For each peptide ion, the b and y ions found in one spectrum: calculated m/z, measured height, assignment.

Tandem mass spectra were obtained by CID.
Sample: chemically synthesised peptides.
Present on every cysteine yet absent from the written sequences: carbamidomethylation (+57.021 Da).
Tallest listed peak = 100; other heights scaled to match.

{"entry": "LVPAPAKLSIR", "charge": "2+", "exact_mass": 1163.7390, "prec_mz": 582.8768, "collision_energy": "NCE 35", "ions": [[213.160, 1, "b2"], [392.756, 13, "y7(2+)"], [476.801, 100, "y9(2+)"], [526.335, 2, "y10(2+)"], [784.504, 7, "y7"], [952.594, 10, "y9"]]}

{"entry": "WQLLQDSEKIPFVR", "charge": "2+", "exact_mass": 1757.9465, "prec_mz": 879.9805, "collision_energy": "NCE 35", "ions": [[315.145, 9, "b2"], [421.256, 2, "y3"], [428.229, 12, "b3"], [518.309, 100, "y4"], [541.313, 4, "b4"], [609.828, 3, "y10(2+)"], [631.393, 23, "y5"], [666.370, 10, "y11(2+)"], [669.372, 3, "b5"], [722.912, 42, "y12(2+)"], [759.488, 24, "y6"], [784.399, 6, "b6"], [786.941, 6, "y13(2+)"], [792.925, 2, "b13(2+)"], [871.431, 14, "b7"], [888.530, 6, "y7"], [975.562, 32, "y8"], [1000.473, 6, "b8"], [1090.589, 31, "y9"], [1128.568, 11, "b9"], [1218.648, 34, "y10"], [1241.652, 57, "b10"], [1331.732, 21, "y11"], [1444.816, 19, "y12"], [1485.774, 1, "b12"], [1584.842, 7, "b13"]]}

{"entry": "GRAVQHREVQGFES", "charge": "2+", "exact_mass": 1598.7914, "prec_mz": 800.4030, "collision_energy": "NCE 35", "ions": [[285.167, 1, "b3"], [382.161, 2, "y3"], [384.235, 3, "b4"], [403.231, 2, "b7(2+)"], [467.752, 7, "b8(2+)"], [512.294, 7, "b5"], [517.286, 5, "b9(2+)"], [567.241, 5, "y5"], [581.315, 10, "b10(2+)"], [609.826, 6, "b11(2+)"], [649.353, 8, "b6"], [658.323, 2, "y11(2+)"], [666.309, 8, "y6"], [683.360, 14, "b12(2+)"], [693.842, 1, "y12(2+)"], [747.882, 100, "b13(2+)"], [771.892, 2, "y13(2+)"], [805.454, 4, "b7"], [934.497, 4, "b8"], [951.453, 7, "y8"], [1088.512, 9, "y9"], [1216.571, 3, "y10"], [1315.639, 3, "y11"], [1386.676, 9, "y12"]]}

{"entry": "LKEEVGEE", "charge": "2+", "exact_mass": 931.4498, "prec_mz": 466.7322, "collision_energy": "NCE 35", "ions": [[148.060, 36, "y1"], [242.186, 34, "b2"], [277.103, 5, "y2"], [334.124, 53, "y3"], [371.229, 7, "b3"], [393.206, 14, "b7(2+)"], [410.190, 12, "y7(2+)"], [433.193, 41, "y4"], [500.271, 38, "b4"], [562.235, 5, "y5"], [599.340, 100, "b5"], [656.361, 10, "b6"], [691.278, 47, "y6"], [785.404, 78, "b7"], [819.373, 9, "y7"]]}

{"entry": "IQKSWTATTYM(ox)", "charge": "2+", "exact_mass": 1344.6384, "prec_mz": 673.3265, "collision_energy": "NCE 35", "ions": [[242.150, 18, "b2"], [322.182, 1, "b5(2+)"], [329.117, 46, "y2"], [370.245, 12, "b3"], [372.706, 3, "b6(2+)"], [408.224, 3, "b7(2+)"], [430.164, 38, "y3"], [457.277, 17, "b4"], [458.748, 10, "b8(2+)"], [509.272, 10, "b9(2+)"], [531.212, 96, "y4"], [552.755, 7, "y9(2+)"], [590.803, 14, "b10(2+)"], [602.249, 40, "y5"], [616.784, 46, "y10(2+)"], [643.356, 67, "b5"], [703.297, 46, "y6"], [744.404, 44, "b6"], [815.441, 100, "b7"], [889.376, 18, "y7"], [916.489, 44, "b8"], [976.408, 21, "y8"], [1017.536, 26, "b9"], [1104.503, 62, "y9"], [1180.600, 40, "b10"]]}

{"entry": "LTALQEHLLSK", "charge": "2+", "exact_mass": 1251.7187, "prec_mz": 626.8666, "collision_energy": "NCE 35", "ions": [[215.139, 4, "b2"], [234.145, 17, "y2"], [286.176, 8, "b3"], [347.229, 16, "y3"], [397.214, 3, "b7(2+)"], [399.260, 7, "b4"], [427.740, 2, "y7(2+)"], [460.313, 16, "y4"], [484.282, 19, "y8(2+)"], [510.298, 4, "b9(2+)"], [519.801, 100, "y9(2+)"], [527.319, 6, "b5"], [553.814, 3, "b10(2+)"], [570.325, 51, "y10(2+)"], [597.372, 27, "y5"], [656.361, 4, "b6"], [726.414, 39, "y6"], [793.420, 15, "b7"], [854.473, 60, "y7"], [906.504, 22, "b8"], [967.557, 24, "y8"], [1019.588, 38, "b9"], [1038.594, 30, "y9"], [1106.620, 12, "b10"], [1139.642, 3, "y10"]]}

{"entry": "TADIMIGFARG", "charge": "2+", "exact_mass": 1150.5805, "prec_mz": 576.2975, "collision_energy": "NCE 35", "ions": [[173.092, 2, "b2"], [232.140, 3, "y2"], [288.119, 13, "b3"], [303.178, 8, "y3"], [401.203, 13, "b4"], [432.742, 3, "y8(2+)"], [450.246, 19, "y4"], [490.255, 3, "y9(2+)"], [507.267, 70, "y5"], [525.774, 3, "y10(2+)"], [532.244, 23, "b5"], [538.781, 100, "b10(2+)"], [620.352, 38, "y6"], [645.328, 36, "b6"], [702.349, 12, "b7"], [751.392, 40, "y7"], [849.417, 8, "b8"], [864.476, 6, "y8"], [920.455, 6, "b9"], [979.503, 18, "y9"]]}

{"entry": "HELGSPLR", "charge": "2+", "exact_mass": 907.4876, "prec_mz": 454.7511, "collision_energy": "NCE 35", "ions": [[175.119, 3, "y1"], [267.109, 41, "b2"], [380.193, 7, "b3"], [385.256, 5, "y3"], [386.222, 1, "y7(2+)"], [437.214, 17, "b4"], [472.288, 3, "y4"], [524.246, 2, "b5"], [529.309, 33, "y5"], [642.393, 100, "y6"], [734.383, 4, "b7"], [771.436, 35, "y7"]]}

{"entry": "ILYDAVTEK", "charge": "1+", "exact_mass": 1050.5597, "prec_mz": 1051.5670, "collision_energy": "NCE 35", "ions": [[377.203, 52, "y3"], [390.239, 3, "b3"], [476.271, 33, "y4"], [505.266, 15, "b4"], [547.309, 100, "y5"], [576.303, 25, "b5"], [662.336, 36, "y6"], [675.371, 40, "b6"], [776.419, 21, "b7"], [825.399, 64, "y7"], [905.461, 30, "b8"], [938.483, 9, "y8"]]}

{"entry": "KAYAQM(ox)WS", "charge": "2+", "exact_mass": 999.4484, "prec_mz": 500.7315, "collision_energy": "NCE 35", "ions": [[200.139, 4, "b2"], [292.129, 21, "y2"], [355.171, 9, "b6(2+)"], [363.203, 16, "b3"], [434.240, 86, "b4"], [439.165, 28, "y3"], [448.210, 100, "b7(2+)"], [562.298, 21, "b5"], [567.223, 9, "y4"], [638.260, 12, "y5"], [709.334, 46, "b6"], [801.324, 9, "y6"], [872.361, 1, "y7"], [895.413, 22, "b7"]]}

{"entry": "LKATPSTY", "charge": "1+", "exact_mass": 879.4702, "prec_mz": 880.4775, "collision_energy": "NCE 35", "ions": [[283.129, 9, "y2"], [370.161, 4, "y3"], [414.271, 28, "b4"], [467.214, 100, "y4"], [511.324, 2, "b5"], [568.261, 32, "y5"], [598.356, 6, "b6"], [639.298, 6, "y6"], [699.404, 34, "b7"], [767.393, 8, "y7"]]}

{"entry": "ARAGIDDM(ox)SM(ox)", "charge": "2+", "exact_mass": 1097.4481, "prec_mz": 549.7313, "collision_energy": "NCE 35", "ions": [[166.053, 20, "y1"], [228.146, 91, "b2"], [235.148, 11, "b5(2+)"], [253.085, 29, "y2"], [356.204, 3, "b4"], [400.121, 11, "y3"], [423.692, 6, "b8(2+)"], [467.208, 26, "b9(2+)"], [469.288, 49, "b5"], [514.213, 9, "y9(2+)"], [515.148, 23, "y4"], [584.315, 31, "b6"], [630.175, 23, "y5"], [699.342, 17, "b7"], [743.259, 3, "y6"], [800.280, 6, "y7"], [846.377, 46, "b8"], [871.317, 100, "y8"], [933.409, 60, "b9"]]}

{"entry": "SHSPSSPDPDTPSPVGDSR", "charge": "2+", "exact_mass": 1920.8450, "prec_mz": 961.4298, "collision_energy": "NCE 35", "ions": [[312.130, 5, "b3"], [434.199, 3, "y4"], [496.215, 1, "b5"], [583.247, 4, "b6"], [630.321, 7, "y6"], [670.310, 3, "y13(2+)"], [713.826, 3, "y14(2+)"], [717.353, 3, "y7"], [757.342, 1, "y15(2+)"], [795.327, 70, "b8"], [805.868, 10, "y16(2+)"], [814.405, 19, "y8"], [849.384, 29, "y17(2+)"], [915.453, 50, "y9"], [917.914, 8, "y18(2+)"], [1007.406, 31, "b10"], [1108.454, 5, "b11"], [1127.533, 100, "y11"], [1242.560, 2, "y12"], [1292.539, 3, "b13"], [1339.612, 18, "y13"], [1426.645, 2, "y14"], [1488.660, 2, "b15"], [1610.729, 20, "y16"], [1660.708, 11, "b17"], [1697.761, 7, "y17"]]}